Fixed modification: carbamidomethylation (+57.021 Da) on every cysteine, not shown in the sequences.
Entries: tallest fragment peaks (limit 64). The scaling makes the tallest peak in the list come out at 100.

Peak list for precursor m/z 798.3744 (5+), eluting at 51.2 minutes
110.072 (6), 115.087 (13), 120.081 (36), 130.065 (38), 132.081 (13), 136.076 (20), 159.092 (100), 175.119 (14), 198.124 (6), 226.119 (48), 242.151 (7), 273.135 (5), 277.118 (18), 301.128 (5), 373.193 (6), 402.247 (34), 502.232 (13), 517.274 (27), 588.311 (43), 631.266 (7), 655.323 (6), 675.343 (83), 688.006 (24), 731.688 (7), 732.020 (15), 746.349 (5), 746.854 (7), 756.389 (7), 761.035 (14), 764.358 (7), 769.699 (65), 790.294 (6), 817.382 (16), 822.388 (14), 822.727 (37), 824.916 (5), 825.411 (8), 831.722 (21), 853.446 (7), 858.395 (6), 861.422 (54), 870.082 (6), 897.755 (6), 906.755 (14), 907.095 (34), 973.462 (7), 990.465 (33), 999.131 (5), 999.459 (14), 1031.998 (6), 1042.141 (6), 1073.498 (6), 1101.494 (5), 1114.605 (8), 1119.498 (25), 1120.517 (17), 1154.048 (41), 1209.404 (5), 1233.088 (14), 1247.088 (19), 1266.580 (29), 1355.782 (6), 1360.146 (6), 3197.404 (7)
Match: [Acetyl]-DAVEDLRWFRANHGPGMAMNWPQFEEWSADLNR
ID confidence: 0.90
Elemental formula: C177H251N51O52S2
Calculated monoisotopic mass: 3986.8006 Da
Error: +8.8 ppm
Matched intensity: 48%
Source protein: Protein kinase C and casein kinase substrate in neurons protein 2 (PACSIN2, Q9UNF0)
Residues: 278-310
Order not shown by the fragments: D1-W21, P22-Q23, F24-E25, L31-N32
Identified fragments: immonium H at 110.072, immonium F at 120.081, immonium W at 159.092, y1 at 175.119, PQ-28 internal at 198.124, PQ internal at 226.119, NW-28 internal at 273.135, FE internal at 277.118, NW internal at 301.128, y3 at 402.247, PQFE internal at 502.232, y4 at 517.274, y5 at 588.311, y6 at 675.343, y12(2+) at 746.349, y12(2+) M+1 at 746.854, y7 at 861.422, y8 at 990.465, y9-18 at 1101.494, y10 at 1266.580

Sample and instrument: organism=Homo sapiens. Fragmentation technique: HCD.